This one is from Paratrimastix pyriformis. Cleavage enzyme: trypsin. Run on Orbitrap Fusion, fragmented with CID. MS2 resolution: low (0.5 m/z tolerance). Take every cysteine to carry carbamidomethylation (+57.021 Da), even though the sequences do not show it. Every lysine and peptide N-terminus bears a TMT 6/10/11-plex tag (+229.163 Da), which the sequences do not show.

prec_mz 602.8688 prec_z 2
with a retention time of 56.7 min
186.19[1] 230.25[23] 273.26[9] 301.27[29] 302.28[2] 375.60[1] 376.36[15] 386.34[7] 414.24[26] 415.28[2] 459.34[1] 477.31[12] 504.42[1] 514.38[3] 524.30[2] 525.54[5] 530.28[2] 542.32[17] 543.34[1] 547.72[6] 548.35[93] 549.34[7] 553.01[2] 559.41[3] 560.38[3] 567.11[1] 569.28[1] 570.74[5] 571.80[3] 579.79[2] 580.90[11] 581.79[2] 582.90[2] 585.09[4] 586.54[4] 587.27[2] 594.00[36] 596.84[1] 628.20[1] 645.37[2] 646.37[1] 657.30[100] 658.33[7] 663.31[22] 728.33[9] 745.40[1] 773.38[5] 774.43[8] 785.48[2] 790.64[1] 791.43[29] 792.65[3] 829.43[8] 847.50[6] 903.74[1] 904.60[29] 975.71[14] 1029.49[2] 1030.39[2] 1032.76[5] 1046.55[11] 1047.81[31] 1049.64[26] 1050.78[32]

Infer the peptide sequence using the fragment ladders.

Precursor: m/z 602.8688; charge: 2+; neutral mass: 1203.723 Da.

The y series is read from the C-terminus and starts from water plus a proton (19.018):
y1 376.36: +357.34 = K(+229.16)
y2 477.31: +100.95 = T
y3 548.35: +71.04 = A
y4 663.31: +114.96 = D
y5 791.43: +128.12 = Q
y6 904.60: +113.17 = L/I
Delta mass, final y ion to intact peptide (MH+): 300.13 = A with the terminal +229.16

b ions in order from the N-terminus, measured from a proton (1.007):
b1 301.27: +300.26 = A with the terminal +229.16
b2 414.24: +112.97 = L/I
b3 542.32: +128.08 = Q
b4 657.30: +114.98 = D
b5 728.33: +71.03 = A
b6 829.43: +101.10 = T
What is left from the last b ion to MH+ less water: 357.29 = K(+229.16)

Peptide: AIQDATK | calculated mass: 1203.723 Da. The ladders do not distinguish L from I.

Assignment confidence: 0.99
Peaks accounted for:
657.30	b_4
548.35	y_3
594.00	parent-H2O^2+
791.43	y_5
904.60	y_6
301.27	b_1
414.24	b_2
663.31	y_4
542.32	b_3
376.36	y_1
477.31	y_2
273.26	a_1
728.33	b_5
829.43	b_6
774.43	y_5-NH3
658.33	b_4 M+1
386.34	a_2
549.34	y_3 M+1
773.38	y_5-H2O
514.38	a_3
415.28	b_2 M+1
530.28	y_3-H2O
645.37	y_4-H2O
543.34	b_3 M+1